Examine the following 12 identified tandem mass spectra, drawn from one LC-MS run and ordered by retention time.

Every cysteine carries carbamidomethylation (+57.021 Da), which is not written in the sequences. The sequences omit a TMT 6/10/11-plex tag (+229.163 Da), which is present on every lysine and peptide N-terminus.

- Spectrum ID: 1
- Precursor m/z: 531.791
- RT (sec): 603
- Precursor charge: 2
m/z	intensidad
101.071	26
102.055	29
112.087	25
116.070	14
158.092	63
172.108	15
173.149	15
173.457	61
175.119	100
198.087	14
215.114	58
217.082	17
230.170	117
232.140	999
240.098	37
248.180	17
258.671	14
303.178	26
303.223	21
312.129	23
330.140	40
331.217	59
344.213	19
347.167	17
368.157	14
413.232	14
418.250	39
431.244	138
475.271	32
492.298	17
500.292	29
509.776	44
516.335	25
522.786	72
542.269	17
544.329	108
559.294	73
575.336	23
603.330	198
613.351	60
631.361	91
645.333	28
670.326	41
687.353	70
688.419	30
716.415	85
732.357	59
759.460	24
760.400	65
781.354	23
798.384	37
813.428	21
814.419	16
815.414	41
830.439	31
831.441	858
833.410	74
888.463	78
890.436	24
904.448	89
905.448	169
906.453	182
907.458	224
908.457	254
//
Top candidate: TSGQIDGR (0.99)
Theoretical neutral mass: 1061.5668 Da; Protein match: Testis-specific expressed protein 55 (TEX55, Q96M34); Measured neutral mass: 1061.567 Da
Peak identities:
  101.071 Q immonium
  112.087 R-NH3 immonium
  158.092 y(1)-NH3+
  175.119 y(1)+
  215.114 y(2)-NH3+
  230.170 tag ion
  232.140 y(2)+
  303.223 a(1)+
  330.140 y(3)-NH3+
  331.217 b(1)+
  347.167 y(3)+
  418.250 b(2)+
  475.271 b(3)+
  522.786 parent-H2O++
  575.336 a(4)+
  603.330 b(4)+
  645.333 y(6)+
  688.419 a(5)+
  716.415 b(5)+
  732.357 y(7)+
  813.428 b(6)-H2O+
  814.419 b(6)-NH3+
  831.441 b(6)+
  888.463 b(7)+

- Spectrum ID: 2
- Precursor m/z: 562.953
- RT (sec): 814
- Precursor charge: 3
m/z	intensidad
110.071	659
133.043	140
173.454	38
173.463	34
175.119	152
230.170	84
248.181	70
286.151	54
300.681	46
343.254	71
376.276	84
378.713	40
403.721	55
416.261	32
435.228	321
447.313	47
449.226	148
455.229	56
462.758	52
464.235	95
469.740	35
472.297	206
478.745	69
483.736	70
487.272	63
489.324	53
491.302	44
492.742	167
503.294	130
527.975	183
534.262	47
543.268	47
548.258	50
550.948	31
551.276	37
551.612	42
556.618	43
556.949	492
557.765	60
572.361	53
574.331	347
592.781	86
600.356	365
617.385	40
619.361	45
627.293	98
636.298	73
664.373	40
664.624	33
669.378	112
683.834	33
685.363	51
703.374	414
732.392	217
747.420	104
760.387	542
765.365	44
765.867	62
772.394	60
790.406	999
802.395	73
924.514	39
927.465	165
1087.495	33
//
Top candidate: LEQCHSEASLQR (0.99)
Theoretical neutral mass: 1685.8358 Da; Protein match: Acrosin-binding protein (ACRBP, Q8NEB7); Measured neutral mass: 1685.837 Da
Peak identities:
  110.071 H immonium
  133.043 C(cam) immonium
  175.119 y(1)+
  230.170 tag ion
  286.151 y(2)-NH3+
  343.254 b(1)+
  416.261 y(3)+
  449.226 b(5)++
  455.229 y(8)-H2O++
  464.235 y(8)++
  472.297 b(2)+
  483.736 b(6)-H2O++
  492.742 b(6)++
  503.294 y(4)+
  548.258 b(7)-H2O++
  556.949 parent-H2O+++
  572.361 a(3)+
  574.331 y(5)+
  592.781 b(8)++
  600.356 b(3)+
  627.293 b(9)-H2O++
  636.298 b(9)++
  683.834 b(10)-H2O++
  685.363 y(6)-H2O+
  703.374 y(6)+
  732.392 a(4)+
  760.387 b(4)+
  772.394 y(7)-H2O+
  790.406 y(7)+
  927.465 y(8)+
  1087.495 y(9)+

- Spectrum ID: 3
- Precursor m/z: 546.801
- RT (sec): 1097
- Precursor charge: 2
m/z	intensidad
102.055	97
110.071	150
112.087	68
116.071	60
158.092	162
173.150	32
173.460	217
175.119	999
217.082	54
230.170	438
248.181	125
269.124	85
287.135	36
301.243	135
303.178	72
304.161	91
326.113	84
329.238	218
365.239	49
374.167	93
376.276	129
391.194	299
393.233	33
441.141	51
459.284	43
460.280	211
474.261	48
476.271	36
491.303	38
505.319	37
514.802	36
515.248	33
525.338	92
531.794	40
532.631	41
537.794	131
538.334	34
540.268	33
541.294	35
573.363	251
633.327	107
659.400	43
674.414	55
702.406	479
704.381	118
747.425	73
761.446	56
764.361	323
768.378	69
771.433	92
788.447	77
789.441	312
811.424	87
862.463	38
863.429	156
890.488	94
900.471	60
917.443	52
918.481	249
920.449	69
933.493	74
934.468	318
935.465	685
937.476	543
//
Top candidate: VMLESER (0.99)
Theoretical neutral mass: 1091.5848 Da; Protein match: Transport and Golgi organization protein 1 homolog (MIA3, Q5JRA6); Measured neutral mass: 1091.587 Da
Peak identities:
  102.055 E immonium
  112.087 R-NH3 immonium
  158.092 y(1)-NH3+
  175.119 y(1)+
  217.082 int ES
  230.170 tag ion
  287.135 y(2)-NH3+
  301.243 a(1)+
  304.161 y(2)+
  329.238 b(1)+
  374.167 y(3)-NH3+
  391.194 y(3)+
  460.280 b(2)+
  537.794 parent-H2O++
  573.363 b(3)+
  633.327 y(5)+
  674.414 a(4)+
  702.406 b(4)+
  761.446 a(5)+
  764.361 y(6)+
  771.433 b(5)-H2O+
  789.441 b(5)+
  890.488 a(6)+
  900.471 b(6)-H2O+
  918.481 b(6)+

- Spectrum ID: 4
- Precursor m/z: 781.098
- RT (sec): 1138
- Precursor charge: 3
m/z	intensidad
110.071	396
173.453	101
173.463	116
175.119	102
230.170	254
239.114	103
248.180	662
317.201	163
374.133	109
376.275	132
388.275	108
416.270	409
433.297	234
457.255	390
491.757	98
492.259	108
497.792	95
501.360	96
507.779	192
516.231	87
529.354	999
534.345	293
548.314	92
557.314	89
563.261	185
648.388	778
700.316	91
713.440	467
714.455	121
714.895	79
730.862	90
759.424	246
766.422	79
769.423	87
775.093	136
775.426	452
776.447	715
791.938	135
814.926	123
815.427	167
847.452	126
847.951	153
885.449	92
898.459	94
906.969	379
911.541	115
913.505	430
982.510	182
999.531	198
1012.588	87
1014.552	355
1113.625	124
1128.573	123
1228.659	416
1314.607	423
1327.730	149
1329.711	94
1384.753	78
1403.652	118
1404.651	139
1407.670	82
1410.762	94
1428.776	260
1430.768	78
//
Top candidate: SVIPSPTTTDVTHQNTGK (0.99)
Theoretical neutral mass: 2340.2691 Da; Protein match: Dynein axonemal heavy chain 8 (DNAH8, Q96JB1); Measured neutral mass: 2340.272 Da
Peak identities:
  110.071 H immonium
  230.170 tag ion
  239.114 int TH
  317.201 b(1)+
  376.275 y(1)+
  388.275 a(2)+
  416.270 b(2)+
  433.297 y(2)+
  457.255 y(6)++
  501.360 a(3)+
  507.779 y(7)++
  516.231 int PTTTD
  529.354 b(3)+
  534.345 y(3)+
  548.314 y(8)-H2O++
  557.314 y(8)++
  648.388 y(4)+
  713.440 b(5)+
  759.424 y(5)-NH3+
  775.093 parent-H2O+++
  775.426 parent-NH3+++
  776.447 y(5)+
  814.926 y(13)++
  815.427 y(13)++ isotope
  847.452 b(14)++
  847.951 b(14)++ isotope
  898.459 y(15)-NH3++
  906.969 y(15)++
  911.541 b(7)+
  913.505 y(6)+
  1012.588 b(8)+
  1014.552 y(7)+
  1113.625 b(9)+
  1228.659 b(10)+
  1327.730 b(11)+
  1410.762 b(12)-H2O+
  1428.776 b(12)+

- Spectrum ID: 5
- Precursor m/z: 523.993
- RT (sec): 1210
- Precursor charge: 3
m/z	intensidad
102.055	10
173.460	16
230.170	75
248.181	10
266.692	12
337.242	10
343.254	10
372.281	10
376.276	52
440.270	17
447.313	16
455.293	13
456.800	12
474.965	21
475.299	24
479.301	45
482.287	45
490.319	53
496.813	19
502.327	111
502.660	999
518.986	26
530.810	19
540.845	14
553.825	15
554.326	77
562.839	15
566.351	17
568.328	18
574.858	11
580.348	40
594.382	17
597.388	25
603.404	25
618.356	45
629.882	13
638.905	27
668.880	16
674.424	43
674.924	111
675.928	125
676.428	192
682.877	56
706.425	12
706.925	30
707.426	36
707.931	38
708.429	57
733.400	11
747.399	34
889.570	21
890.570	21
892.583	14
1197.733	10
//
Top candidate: M(+15.99)LKEFAK (0.90)
Theoretical neutral mass: 1568.9569 Da; Measured neutral mass: 1568.957 Da
Peak identities:
  102.055 E immonium
  230.170 tag ion
  376.276 y(1)+
  447.313 y(2)+
  502.660 parent-CH4SO+++
  540.845 y(5)++
  553.825 b(5)-NH3++
  594.382 y(3)+
  597.388 y(6)++

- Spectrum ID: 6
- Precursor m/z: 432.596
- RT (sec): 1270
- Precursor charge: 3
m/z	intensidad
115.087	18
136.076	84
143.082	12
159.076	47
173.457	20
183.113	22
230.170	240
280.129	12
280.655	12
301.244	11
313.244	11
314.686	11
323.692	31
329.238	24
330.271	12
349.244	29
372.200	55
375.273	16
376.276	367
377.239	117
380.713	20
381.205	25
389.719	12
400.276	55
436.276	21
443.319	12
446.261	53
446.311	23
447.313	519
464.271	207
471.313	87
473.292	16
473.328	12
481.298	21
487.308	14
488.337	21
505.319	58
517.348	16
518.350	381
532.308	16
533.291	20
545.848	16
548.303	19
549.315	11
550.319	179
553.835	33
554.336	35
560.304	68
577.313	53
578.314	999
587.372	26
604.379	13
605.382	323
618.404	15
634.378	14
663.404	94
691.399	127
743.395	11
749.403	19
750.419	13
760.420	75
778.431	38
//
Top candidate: FSNISAAK (0.99)
Theoretical neutral mass: 1294.7651 Da; Measured neutral mass: 1294.766 Da
Peak identities:
  115.087 int AA-CO
  143.082 int AA
  159.076 int SA
  230.170 tag ion
  349.244 a(1)+
  376.276 y(1)+
  377.239 b(1)+
  436.276 a(2)+
  446.261 b(2)-H2O+
  447.313 y(2)+
  464.271 b(2)+
  518.350 y(3)+
  550.319 a(3)+
  560.304 b(3)-H2O+
  578.314 b(3)+
  587.372 y(4)-H2O+
  605.382 y(4)+
  663.404 a(4)+
  691.399 b(4)+
  760.420 b(5)-H2O+
  778.431 b(5)+
Looks chimeric with: VAAYDKLEK (4+), giving b(2)+ 400.276, b(3)+ 471.313, y(2)+ 505.319, y(3)+ 618.404, b(4)+ 634.378, b(5)+ 749.403

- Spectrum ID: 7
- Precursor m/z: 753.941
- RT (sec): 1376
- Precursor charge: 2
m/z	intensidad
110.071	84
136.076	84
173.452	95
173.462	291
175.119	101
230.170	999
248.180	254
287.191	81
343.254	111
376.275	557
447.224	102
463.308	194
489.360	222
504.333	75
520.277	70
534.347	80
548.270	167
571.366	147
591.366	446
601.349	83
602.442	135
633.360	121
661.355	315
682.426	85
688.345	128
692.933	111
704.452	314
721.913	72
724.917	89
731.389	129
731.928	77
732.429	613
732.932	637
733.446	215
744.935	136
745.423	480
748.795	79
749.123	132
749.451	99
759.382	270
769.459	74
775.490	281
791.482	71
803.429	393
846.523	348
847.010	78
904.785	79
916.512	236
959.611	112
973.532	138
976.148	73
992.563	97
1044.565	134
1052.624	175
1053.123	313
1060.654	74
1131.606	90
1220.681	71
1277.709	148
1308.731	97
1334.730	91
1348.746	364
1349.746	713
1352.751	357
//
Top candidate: GCTLAALGASK (0.99)
Theoretical neutral mass: 1505.8641 Da; Protein match: Transient receptor potential cation channel subfamily M member 8 (TRPM8, Q7Z2W7); Measured neutral mass: 1505.867 Da
Peak identities:
  230.170 tag ion
  287.191 b(1)+
  376.275 y(1)+
  447.224 b(2)+
  463.308 y(2)+
  520.277 a(3)+
  534.347 y(3)+
  548.270 b(3)+
  591.366 y(4)+
  633.360 a(4)+
  661.355 b(4)+
  704.452 y(5)+
  744.935 parent-H2O++
  745.423 parent-NH3++
  775.490 y(6)+
  803.429 b(6)+
  846.523 y(7)+
  916.512 b(7)+
  959.611 y(8)+
  973.532 b(8)+
  1044.565 b(9)+
  1060.654 y(9)+
  1131.606 b(10)+
  1220.681 y(10)+

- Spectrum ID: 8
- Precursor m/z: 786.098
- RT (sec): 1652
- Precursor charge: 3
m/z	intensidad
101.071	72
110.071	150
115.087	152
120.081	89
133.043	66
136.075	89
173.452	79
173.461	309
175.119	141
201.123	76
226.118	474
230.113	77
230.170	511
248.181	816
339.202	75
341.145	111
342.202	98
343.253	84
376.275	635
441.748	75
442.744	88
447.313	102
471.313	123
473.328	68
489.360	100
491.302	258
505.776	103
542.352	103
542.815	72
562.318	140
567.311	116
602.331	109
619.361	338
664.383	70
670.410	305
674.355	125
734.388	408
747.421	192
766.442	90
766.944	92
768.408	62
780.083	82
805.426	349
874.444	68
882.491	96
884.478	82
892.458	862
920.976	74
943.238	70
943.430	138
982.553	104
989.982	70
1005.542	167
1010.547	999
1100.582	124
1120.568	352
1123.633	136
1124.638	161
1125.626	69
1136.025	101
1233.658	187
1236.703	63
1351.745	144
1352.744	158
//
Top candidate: LQAQDPQILDISADQDK (0.99)
Theoretical neutral mass: 2355.2687 Da; Protein match: Dynein axonemal heavy chain 6 (DNAH6, Q9C0G6); Measured neutral mass: 2355.272 Da
Peak identities:
  101.071 Q immonium
  201.123 int IS
  226.118 int PQ
  230.170 tag ion
  339.202 int PQI
  341.145 int QDP
  342.202 int ILD
  343.253 b(1)+
  376.275 y(1)+
  471.313 b(2)+
  491.302 y(2)+
  542.352 b(3)+
  567.311 int PQILD
  602.331 y(3)-NH3+
  619.361 y(3)+
  670.410 b(4)+
  734.388 y(4)+
  768.408 b(5)-NH3+
  805.426 y(5)+
  874.444 y(6)-H2O+
  882.491 b(6)+
  892.458 y(6)+
  982.553 a(7)+
  1005.542 y(7)+
  1010.547 b(7)+
  1120.568 y(8)+
  1123.633 b(8)+
  1124.638 b(8)+ isotope
  1233.658 y(9)+
  1351.745 b(10)+
  1352.744 b(10)+ isotope

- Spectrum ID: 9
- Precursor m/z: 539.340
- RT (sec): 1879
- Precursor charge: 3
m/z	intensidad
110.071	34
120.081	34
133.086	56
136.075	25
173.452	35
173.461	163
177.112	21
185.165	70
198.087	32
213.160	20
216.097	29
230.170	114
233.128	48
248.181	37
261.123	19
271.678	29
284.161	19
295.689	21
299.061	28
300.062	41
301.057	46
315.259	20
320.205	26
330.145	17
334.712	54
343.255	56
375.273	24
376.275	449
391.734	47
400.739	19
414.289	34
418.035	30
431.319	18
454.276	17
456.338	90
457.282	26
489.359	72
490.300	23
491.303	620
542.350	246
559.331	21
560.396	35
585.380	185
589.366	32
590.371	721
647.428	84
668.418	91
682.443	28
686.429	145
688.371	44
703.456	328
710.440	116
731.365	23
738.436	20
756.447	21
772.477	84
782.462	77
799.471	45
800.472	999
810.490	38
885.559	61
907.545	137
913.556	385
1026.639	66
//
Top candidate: LLETNILVDK (0.99)
Theoretical neutral mass: 1614.9962 Da; Protein match: Dynein axonemal heavy chain 6 (DNAH6, Q9C0G6); Measured neutral mass: 1614.998 Da
Peak identities:
  185.165 int LV-CO
  198.087 int TN-H2O
  213.160 int LV
  216.097 int TN
  230.170 tag ion
  295.689 y(3)++
  315.259 a(1)+
  343.255 b(1)+
  376.275 y(1)+
  456.338 b(2)+
  457.282 y(6)-NH3++
  491.303 y(2)+
  585.380 b(3)+
  590.371 y(3)+
  668.418 b(4)-H2O+
  686.429 b(4)+
  703.456 y(4)+
  772.477 a(5)+
  782.462 b(5)-H2O+
  800.472 b(5)+
  885.559 a(6)+
  913.556 b(6)+
  1026.639 b(7)+

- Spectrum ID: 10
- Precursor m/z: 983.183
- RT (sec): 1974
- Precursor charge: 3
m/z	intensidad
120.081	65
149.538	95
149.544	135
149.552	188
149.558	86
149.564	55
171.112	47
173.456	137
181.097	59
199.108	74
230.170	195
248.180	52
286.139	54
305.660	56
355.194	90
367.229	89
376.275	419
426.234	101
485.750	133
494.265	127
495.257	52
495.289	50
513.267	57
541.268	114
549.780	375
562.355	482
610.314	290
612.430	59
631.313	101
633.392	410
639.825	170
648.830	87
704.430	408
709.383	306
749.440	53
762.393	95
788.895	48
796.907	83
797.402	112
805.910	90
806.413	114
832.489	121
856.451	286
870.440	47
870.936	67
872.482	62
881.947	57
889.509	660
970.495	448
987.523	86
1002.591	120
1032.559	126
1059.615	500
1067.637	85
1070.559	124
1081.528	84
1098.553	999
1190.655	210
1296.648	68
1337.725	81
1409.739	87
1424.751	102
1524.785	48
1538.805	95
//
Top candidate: HQDVFNQPTLNSFMGLGQAAWK (0.99)
Theoretical neutral mass: 2946.5216 Da; Protein match: Fumarylacetoacetase (FAH, P16930); Measured neutral mass: 2946.527 Da
Peak identities:
  120.081 F immonium
  171.112 int GL
  181.097 int PT-H2O
  199.108 int PT
  230.170 tag ion
  305.660 b(3)++
  355.194 b(4)++
  367.229 b(1)+
  376.275 y(1)+
  426.234 int PTLN
  485.750 b(6)++
  495.289 b(2)+
  513.267 int PTLNS
  541.268 b(7)-NH3++
  549.780 b(7)++
  562.355 y(2)+
  610.314 b(3)+
  633.392 y(3)+
  639.825 b(9)-H2O++
  648.830 b(9)++
  704.430 y(4)+
  709.383 b(4)+
  762.393 b(11)++
  796.907 b(12)-H2O++
  797.402 b(12)-NH3++
  805.910 b(12)++
  806.413 b(12)++ isotope
  832.489 y(5)+
  856.451 b(5)+
  870.440 b(13)-H2O++
  870.936 b(13)-NH3++
  872.482 y(6)-NH3+
  889.509 y(6)+
  970.495 b(6)+
  1002.591 y(7)+
  1059.615 y(8)+
  1070.559 a(7)+
  1081.528 b(7)-NH3+
  1098.553 b(7)+
  1190.655 y(9)+
  1296.648 b(9)+
  1337.725 y(10)+
  1409.739 b(10)+
  1424.751 y(11)+
  1538.805 y(12)+

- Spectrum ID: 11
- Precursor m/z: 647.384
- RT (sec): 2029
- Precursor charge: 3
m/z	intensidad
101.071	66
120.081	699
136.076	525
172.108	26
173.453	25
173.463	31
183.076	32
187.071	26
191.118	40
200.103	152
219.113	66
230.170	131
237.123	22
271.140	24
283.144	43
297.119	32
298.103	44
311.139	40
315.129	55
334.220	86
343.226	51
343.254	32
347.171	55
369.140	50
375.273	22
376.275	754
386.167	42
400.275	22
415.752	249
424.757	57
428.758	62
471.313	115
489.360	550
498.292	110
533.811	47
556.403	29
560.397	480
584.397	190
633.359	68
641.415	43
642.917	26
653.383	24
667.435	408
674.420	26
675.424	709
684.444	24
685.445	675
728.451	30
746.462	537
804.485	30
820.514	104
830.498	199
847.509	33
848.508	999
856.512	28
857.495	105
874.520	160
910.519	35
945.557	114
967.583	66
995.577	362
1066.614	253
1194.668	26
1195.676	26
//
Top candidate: IGALTYFAQADALK (0.99)
Theoretical neutral mass: 1939.1184 Da; Protein match: Long-chain-fatty-acid--CoA ligase ACSBG2 (ACSBG2, Q5FVE4); Measured neutral mass: 1939.130 Da
Peak identities:
  101.071 Q immonium
  120.081 F immonium
  136.076 Y immonium
  172.108 int AQ-CO
  187.071 int AD
  191.118 int FA-CO
  200.103 int AQ
  219.113 int FA
  230.170 tag ion
  271.140 int AQA
  283.144 int YF-CO
  311.139 int YF
  315.129 int QAD
  343.254 b(1)+
  347.171 int FAQ
  376.275 y(1)+
  386.167 int AQAD
  400.275 b(2)+
  428.758 y(6)-H2O++
  471.313 b(3)+
  489.360 y(2)+
  556.403 a(4)+
  560.397 y(3)+
  584.397 b(4)+
  667.435 b(5)-H2O+
  675.424 y(4)+
  685.445 b(5)+
  728.451 y(5)-H2O+
  746.462 y(5)+
  820.514 a(6)+
  830.498 b(6)-H2O+
  848.508 b(6)+
  856.512 y(6)-H2O+
  857.495 y(6)-NH3+
  874.520 y(6)+
  945.557 y(7)+
  967.583 a(7)+
  995.577 b(7)+
  1066.614 b(8)+
  1194.668 b(9)+
  1195.676 b(9)+ isotope

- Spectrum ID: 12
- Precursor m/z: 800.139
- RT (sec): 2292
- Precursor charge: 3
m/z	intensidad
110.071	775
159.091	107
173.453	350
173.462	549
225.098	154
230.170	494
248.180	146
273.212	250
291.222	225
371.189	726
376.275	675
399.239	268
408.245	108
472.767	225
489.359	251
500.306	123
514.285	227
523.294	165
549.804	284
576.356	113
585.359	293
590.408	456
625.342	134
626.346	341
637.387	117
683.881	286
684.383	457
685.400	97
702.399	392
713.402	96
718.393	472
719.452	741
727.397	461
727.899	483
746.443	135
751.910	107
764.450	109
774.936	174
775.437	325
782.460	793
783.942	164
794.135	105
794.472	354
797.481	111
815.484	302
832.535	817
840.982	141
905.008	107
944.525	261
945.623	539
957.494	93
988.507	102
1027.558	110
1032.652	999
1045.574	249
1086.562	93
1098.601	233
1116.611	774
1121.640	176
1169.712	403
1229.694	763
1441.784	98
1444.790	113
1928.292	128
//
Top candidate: AAQTTIETAIHSLIETLK (0.99)
Theoretical neutral mass: 2397.3885 Da; Protein match: Protein furry homolog-like (FRYL, O94915); Measured neutral mass: 2397.395 Da
Peak identities:
  110.071 H immonium
  225.098 int HS
  230.170 tag ion
  273.212 a(1)+
  376.275 y(1)+
  489.359 y(2)+
  500.306 b(3)+
  576.356 y(8)-H2O++
  585.359 y(8)++
  590.408 y(3)+
  683.881 b(11)++
  684.383 b(5)-H2O+
  702.399 b(5)+
  718.393 b(12)-H2O++
  719.452 y(4)+
  727.397 b(12)++
  727.899 b(12)++ isotope
  774.936 b(13)-H2O++
  775.437 b(13)-H2O++ isotope
  783.942 b(13)++
  794.135 parent-H2O+++
  815.484 b(6)+
  832.535 y(5)+
  905.008 b(15)++
  944.525 b(7)+
  945.623 y(6)+
  1027.558 b(8)-H2O+
  1032.652 y(7)+
  1045.574 b(8)+
  1098.601 b(9)-H2O+
  1116.611 b(9)+
  1169.712 y(8)+
  1229.694 b(10)+

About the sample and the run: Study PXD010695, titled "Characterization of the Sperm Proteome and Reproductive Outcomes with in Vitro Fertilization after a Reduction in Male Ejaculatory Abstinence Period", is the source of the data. The sample under study is from Homo sapiens. Sperm proteins digested with trypsin; label-free LC-MS/MS proteomics and analysis of lysine modifications (trimethyl, butyryl, propionyl, malonyl). Sample details: material: sperm from semen; clinical group: normal. Cleaved with trypsin. Instrument: Orbitrap Fusion, HCD.